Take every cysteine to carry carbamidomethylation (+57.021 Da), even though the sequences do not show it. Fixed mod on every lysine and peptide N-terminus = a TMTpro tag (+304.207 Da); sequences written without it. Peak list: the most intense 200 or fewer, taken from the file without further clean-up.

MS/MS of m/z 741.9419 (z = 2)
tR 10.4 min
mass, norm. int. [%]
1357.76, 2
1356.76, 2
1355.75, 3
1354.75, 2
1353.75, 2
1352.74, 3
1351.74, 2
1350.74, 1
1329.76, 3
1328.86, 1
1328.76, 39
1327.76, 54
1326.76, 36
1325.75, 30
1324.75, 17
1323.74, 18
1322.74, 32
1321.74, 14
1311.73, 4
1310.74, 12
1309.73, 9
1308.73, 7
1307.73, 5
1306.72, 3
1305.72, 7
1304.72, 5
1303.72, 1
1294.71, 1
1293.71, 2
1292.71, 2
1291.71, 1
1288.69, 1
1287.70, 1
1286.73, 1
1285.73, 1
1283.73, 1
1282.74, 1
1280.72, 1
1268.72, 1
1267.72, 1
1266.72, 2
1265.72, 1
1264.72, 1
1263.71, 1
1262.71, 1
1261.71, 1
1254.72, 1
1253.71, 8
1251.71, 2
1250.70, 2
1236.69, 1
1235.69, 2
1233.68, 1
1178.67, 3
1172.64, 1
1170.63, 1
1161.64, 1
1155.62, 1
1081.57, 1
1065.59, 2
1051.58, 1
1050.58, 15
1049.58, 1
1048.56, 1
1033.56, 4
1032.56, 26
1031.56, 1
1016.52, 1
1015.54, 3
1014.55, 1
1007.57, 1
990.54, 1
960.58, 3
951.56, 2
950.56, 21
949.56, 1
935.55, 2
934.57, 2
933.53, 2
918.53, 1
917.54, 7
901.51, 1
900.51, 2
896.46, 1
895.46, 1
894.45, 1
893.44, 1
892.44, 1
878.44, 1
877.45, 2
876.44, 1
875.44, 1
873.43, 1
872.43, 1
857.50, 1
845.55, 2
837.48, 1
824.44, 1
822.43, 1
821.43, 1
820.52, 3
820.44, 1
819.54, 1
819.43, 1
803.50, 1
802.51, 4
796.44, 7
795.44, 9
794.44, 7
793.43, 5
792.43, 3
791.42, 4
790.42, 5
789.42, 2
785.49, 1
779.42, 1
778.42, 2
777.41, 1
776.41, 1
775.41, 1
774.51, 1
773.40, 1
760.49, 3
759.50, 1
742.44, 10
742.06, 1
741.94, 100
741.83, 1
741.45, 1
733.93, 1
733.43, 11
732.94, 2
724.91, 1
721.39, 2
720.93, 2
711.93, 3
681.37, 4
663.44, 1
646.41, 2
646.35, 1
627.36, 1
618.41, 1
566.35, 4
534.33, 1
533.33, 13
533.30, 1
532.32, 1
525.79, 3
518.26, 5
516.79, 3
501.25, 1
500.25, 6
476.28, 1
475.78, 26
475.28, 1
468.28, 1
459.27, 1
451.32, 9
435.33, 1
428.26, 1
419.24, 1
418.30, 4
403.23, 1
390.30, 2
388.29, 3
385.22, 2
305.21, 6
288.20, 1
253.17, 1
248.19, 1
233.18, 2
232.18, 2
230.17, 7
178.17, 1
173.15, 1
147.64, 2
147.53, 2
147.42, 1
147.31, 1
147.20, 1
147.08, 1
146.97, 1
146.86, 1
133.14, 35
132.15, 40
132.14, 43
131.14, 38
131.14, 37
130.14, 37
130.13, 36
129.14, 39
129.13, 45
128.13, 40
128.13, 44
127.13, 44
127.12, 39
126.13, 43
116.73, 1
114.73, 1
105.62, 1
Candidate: LDLRDDK [confident, 99%]
Modified residues: only the fixed ones
Molecular formula: C52[13C]14H113N13[15N]4O20
Backbone bonds with an ion: 6 of 6
Stretches of unproven order: none
Peak assignments:
- p 2+, 741.94
- reporter, 129.13
- reporter, 127.13
- reporter, 128.13
- reporter, 132.14
- reporter, 126.13
- reporter, 132.15
- reporter, 128.13
- reporter, 127.12
- reporter, 129.14
- reporter, 131.14
- reporter, 131.14
- reporter, 130.14
- reporter, 130.13
- reporter, 133.14
- b6, 1032.56
- y5 2+, 475.78
- y5, 950.56
- b2, 533.33
- p-NH3 2+, 733.43
- p 2+ isotope, 742.44
- y1, 451.32
- b5, 917.54
- cleaved tag, 305.21
- int DLRD, 500.25
- y2, 566.35
- y3, 681.37
- b1, 418.30
- b4, 802.51
- b6-NH3, 1015.54
- b6 2+, 516.79
- b5-NH3, 900.51
- p-H2O 2+, 732.94
- b3, 646.41
- a1, 390.30
- y5-NH3, 933.53
- y6, 1065.59
- y5 isotope, 951.56
- int DLR, 385.22
- y5 2+ isotope, 476.28
- p-NH3 2+ isotope, 733.93
- y6-NH3, 1048.56
- y4, 837.48
- b4-NH3, 785.49
- y6 2+, 533.30
- b6-H2O, 1014.55
- a4, 774.51
- b5 2+, 459.27
- a3, 618.41
- b2 isotope, 534.33
- y4 2+, 419.24
- b5-NH3 isotope, 901.51
- int DLRD isotope, 501.25

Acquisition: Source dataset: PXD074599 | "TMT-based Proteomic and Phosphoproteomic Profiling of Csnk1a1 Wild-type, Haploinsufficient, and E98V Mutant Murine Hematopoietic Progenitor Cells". Species sampled: Mus musculus. Experimental condition: material: hematopoietic progenitor cells; extract: total proteome; mixed genotypes: Csnk1a1 wild type, heterozygous floxed, haploinsufficient, E98V mutant; fraction: 28. Proteins were cut into peptides with trypsin. How were the spectra acquired? On Orbitrap Exploris 480, using HCD.